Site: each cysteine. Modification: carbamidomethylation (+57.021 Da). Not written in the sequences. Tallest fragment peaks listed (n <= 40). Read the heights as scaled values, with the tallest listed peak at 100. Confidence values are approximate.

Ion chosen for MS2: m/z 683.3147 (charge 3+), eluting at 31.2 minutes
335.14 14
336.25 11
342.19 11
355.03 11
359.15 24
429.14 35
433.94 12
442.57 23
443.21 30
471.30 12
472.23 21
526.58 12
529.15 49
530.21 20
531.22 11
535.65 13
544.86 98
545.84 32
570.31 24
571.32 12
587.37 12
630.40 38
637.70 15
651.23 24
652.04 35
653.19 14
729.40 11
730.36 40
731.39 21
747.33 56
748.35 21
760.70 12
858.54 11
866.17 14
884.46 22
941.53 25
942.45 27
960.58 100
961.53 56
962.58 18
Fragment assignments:
y2 335.14
y3 472.23
y4 529.15
y5 747.33
y6 884.46
y7 941.53
y7²⁺ 471.30
y8²⁺ 544.86
b5 570.31
b8 960.58
b11²⁺ 651.23
b12²⁺ 760.70
b13³⁺ 526.58
y5-H2O 729.40
y4 13C 530.21
y5 13C 748.35
b8 13C 961.53
Peptide call: LGRNEKFDFGHW[+31.9898]GHCR
Chance of being right: 90%
Runners-up: none in contention
Bonds covered: 8 of 15
Residues whose order the peaks leave open: L1-E5, K6-D8, C15-R16

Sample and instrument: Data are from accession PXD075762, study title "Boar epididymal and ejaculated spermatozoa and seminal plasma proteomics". The sample comes from Sus scrofa domesticus. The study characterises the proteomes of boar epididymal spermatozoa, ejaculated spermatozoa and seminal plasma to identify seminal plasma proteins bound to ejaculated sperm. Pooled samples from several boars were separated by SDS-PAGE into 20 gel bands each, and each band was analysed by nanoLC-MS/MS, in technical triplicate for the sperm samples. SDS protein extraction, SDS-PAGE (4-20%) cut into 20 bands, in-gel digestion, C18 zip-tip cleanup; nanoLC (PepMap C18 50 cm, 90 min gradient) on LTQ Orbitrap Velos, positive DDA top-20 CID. The peptides result from digestion with trypsin. Tandem mass spectra were obtained on LTQ Orbitrap Velos by means of CID fragmentation. The fragment scans are low resolution (about ±0.5 m/z).